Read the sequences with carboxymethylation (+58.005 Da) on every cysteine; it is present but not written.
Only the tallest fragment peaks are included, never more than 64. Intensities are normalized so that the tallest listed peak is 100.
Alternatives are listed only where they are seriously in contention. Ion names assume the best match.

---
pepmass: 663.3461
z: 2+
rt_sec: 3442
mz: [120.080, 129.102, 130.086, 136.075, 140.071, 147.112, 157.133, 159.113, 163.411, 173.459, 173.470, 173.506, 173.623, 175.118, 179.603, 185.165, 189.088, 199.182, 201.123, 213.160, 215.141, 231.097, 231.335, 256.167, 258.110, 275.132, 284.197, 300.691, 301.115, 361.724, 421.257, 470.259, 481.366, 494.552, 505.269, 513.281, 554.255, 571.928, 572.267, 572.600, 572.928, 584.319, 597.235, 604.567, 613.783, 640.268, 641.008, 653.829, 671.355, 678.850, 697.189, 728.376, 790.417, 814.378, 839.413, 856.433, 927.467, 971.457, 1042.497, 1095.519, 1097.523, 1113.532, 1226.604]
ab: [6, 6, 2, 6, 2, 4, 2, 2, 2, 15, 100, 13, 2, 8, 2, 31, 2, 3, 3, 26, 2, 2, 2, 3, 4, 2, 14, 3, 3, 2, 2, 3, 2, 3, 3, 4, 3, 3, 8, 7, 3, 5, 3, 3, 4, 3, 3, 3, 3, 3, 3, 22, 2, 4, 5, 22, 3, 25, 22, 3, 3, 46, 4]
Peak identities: imm F (120.080), imm Y (136.075), y1 (175.118), a2 (185.165), b2 (213.160), int(LAA) (256.167), int(AAD) (258.110), b3 (284.197), int(DQG) (301.115), y3 (421.257), b5 (470.259), y4 (584.319), y5 (671.355), y6 (728.376), y7-NH3 (839.413), y7 (856.433), y8 (971.457), y9 (1042.497), y10-H2O (1095.519), y10 (1113.532), y11 (1226.604)
Putative IDs:
- VLAADQGSYFVR, 0.99
Modifications: none
Calculated monoisotopic mass: 1324.6776 Da
Share of listed intensity explained: 51%
Bond coverage: 10 of 11
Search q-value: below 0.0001
Order not shown by the fragments: F10-V11

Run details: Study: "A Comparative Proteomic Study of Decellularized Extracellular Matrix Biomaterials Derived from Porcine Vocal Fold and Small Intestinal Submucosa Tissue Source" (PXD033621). Sample source (organism): Sus scrofa. Experimental condition: material: vocal fold; treatment: decellularized. The enzyme used for digestion was trypsin. The peptides were measured on Orbitrap Fusion.